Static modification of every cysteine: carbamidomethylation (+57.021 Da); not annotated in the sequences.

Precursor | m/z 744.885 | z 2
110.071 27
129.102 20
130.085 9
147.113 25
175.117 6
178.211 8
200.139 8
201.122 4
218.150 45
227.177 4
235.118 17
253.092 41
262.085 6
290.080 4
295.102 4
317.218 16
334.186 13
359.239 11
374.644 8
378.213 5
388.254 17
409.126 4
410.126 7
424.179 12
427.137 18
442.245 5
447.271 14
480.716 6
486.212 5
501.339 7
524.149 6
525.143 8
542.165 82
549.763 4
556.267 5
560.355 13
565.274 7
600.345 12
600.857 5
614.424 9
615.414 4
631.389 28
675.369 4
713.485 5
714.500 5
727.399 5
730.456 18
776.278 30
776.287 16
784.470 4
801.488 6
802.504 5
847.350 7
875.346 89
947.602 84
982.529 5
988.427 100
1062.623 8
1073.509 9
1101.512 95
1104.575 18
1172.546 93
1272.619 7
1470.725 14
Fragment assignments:
y1	147.113
y2	218.150
y3	317.218
y4	388.254
y5	501.339
y6	614.424
y7	713.485
y9	947.602
y10	1062.623
y11 2+	600.345
b2	290.080
b3	427.137
b4	542.165
b6	776.278
b7	875.346
b8	988.427
b9	1101.512
b10	1172.546
y1-H2O	129.102
y1-NH3	130.085
y2-H2O	200.139
y2-NH3	201.122
b3-H2O	409.126
b4-H2O	524.149
a2	262.085
a7	847.350
int(LL)	227.177
int(PH)	235.118
int(HD)	253.092
int(PHV)	334.186
int(PHVL)	447.271
int(PHVLL)	560.355
int(PHVLLA)	631.389
Imm-H	110.071
Peptide call: CEHDPHVLLAVAK
P(correct): 99%
Formula: C65H105N19O19S
Theoretical neutral mass: 1487.7555 Da
Cleavages seen: 10 of 12
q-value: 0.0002
Precursor neutral mass: 1487.755 Da

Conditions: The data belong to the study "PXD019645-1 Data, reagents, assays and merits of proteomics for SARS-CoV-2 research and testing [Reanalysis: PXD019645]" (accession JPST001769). Enzymatic digestion was performed using trypsin. Instrument used: Orbitrap Fusion Lumos.